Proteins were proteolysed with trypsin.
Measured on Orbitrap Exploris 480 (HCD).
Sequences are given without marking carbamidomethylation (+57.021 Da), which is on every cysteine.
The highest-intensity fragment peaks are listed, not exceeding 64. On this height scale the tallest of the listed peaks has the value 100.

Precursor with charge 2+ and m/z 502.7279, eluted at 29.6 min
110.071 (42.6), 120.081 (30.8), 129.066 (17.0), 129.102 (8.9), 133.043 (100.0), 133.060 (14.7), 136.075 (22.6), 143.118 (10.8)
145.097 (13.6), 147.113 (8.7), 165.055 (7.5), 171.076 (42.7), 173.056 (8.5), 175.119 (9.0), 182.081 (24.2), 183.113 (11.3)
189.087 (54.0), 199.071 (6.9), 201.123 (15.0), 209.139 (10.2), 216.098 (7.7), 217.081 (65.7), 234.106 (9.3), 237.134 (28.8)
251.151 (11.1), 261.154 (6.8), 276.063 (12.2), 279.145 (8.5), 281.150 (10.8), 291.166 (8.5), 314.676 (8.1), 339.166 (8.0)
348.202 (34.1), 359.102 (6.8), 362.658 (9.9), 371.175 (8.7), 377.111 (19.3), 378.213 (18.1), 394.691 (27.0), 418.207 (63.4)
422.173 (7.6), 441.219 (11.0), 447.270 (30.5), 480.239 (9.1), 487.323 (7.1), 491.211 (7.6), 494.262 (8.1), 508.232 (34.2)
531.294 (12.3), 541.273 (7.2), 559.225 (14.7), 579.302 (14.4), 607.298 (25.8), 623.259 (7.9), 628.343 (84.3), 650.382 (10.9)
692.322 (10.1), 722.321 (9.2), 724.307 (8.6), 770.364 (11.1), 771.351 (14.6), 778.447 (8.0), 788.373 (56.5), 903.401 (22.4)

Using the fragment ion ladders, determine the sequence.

The precursor at m/z 502.7279 with charge 2+ has a neutral mass of 1003.441 Da.

y-ion ladder, read starting at the C-terminus, from H2O plus a proton (19.018):
y1 182.081: +163.063 = Y
y2 281.150: +99.069 = V
y3 418.207: +137.057 = H
y4 531.294: +113.087 = L/I
y5 628.343: +97.049 = P
y6 788.373: +160.030 = C(+57.02)
y7 903.401: +115.028 = D
Gap from the last y ion to MH+: 101.05 = T

b-ion series, N-terminus onward, starting at 1.007 (a proton):
b2 217.081: +216.074 = possibly D + T, or E + S
b3 377.111: +160.030 = C(+57.02)
b? 724.307: +347.196 = an unresolved gap
Delta (MH+ - H2O - last b): 262.13 = possibly V + Y

The peptide in the match is TDCPIHVY, at 1003.443 Da by calculation. The mass differences alone cannot distinguish L from I.

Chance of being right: 0.99
Peak labels: immonium H (110.07), immonium C(cam) (133.04), immonium Y (136.08), y1+ (182.08), a2+ (189.09), b2-H2O+ (199.07), HV-CO internal (209.14), b2+ (217.08), HV internal (237.13), IH internal (251.15), DC internal (276.06), y2+ (281.15), y5++ (314.68), PIH internal (348.20), b3-H2O+ (359.10), b6++ (362.66), CPI internal (371.18), b3+ (377.11), y6++ (394.69), y3+ (418.21), PIHV internal (447.27), CPIH internal (508.23), y4+ (531.29), y5+ (628.34), b6+ (724.31), y6+ (788.37), y7+ (903.40)